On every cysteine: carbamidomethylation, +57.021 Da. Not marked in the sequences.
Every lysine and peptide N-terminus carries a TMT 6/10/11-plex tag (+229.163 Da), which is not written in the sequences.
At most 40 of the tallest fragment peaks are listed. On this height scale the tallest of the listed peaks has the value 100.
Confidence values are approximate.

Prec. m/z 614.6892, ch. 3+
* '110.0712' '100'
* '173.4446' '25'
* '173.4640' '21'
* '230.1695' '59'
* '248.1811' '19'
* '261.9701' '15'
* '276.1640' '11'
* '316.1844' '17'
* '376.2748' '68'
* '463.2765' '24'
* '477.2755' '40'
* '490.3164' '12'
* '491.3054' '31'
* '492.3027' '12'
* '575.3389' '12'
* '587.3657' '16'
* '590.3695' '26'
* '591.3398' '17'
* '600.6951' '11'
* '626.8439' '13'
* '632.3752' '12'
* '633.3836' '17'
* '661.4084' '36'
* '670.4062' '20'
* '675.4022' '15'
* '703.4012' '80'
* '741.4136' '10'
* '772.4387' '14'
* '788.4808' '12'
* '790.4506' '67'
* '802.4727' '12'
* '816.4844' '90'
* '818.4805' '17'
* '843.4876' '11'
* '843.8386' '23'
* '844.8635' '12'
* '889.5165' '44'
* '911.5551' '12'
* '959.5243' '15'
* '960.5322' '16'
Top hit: LMTQIHVEAVDK (0.99)
Modified residues: only the fixed ones
Elemental formula: C76[13C]8H142N18[15N]2O23S
Mass error: -1.6 ppm
Backbone bonds with an ion: 9 of 11
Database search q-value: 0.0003
Residues whose order the peaks leave open: L1-T3
Peak assignments:
* '110.0712' '100' imm. H
* '173.4446' '25' ?
* '173.4640' '21' ?
* '230.1695' '59' whole tag
* '248.1811' '19' ?
* '261.9701' '15' ?
* '276.1640' '11' ?
* '316.1844' '17' ?
* '376.2748' '68' y1
* '463.2765' '24' ?
* '477.2755' '40' b6²⁺
* '490.3164' '12' ?
* '491.3054' '31' y2
* '492.3027' '12' ?
* '575.3389' '12' b3
* '587.3657' '16' ?
* '590.3695' '26' y3
* '591.3398' '17' ?
* '600.6951' '11' ?
* '626.8439' '13' b9²⁺
* '632.3752' '12' ?
* '633.3836' '17' ?
* '661.4084' '36' y4
* '670.4062' '20' ?
* '675.4022' '15' a4
* '703.4012' '80' b4
* '741.4136' '10' ?
* '772.4387' '14' y5-H2O
* '788.4808' '12' ?
* '790.4506' '67' y5
* '802.4727' '12' ?
* '816.4844' '90' b5
* '818.4805' '17' ?
* '843.4876' '11' ?
* '843.8386' '23' ?
* '844.8635' '12' ?
* '889.5165' '44' y6
* '911.5551' '12' ?
* '959.5243' '15' ?
* '960.5322' '16' ?

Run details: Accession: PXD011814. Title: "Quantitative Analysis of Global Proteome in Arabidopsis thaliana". The origin of the sample is Arabidopsis thaliana. Digested with trypsin. Instrument and fragmentation method: Q Exactive, HCD.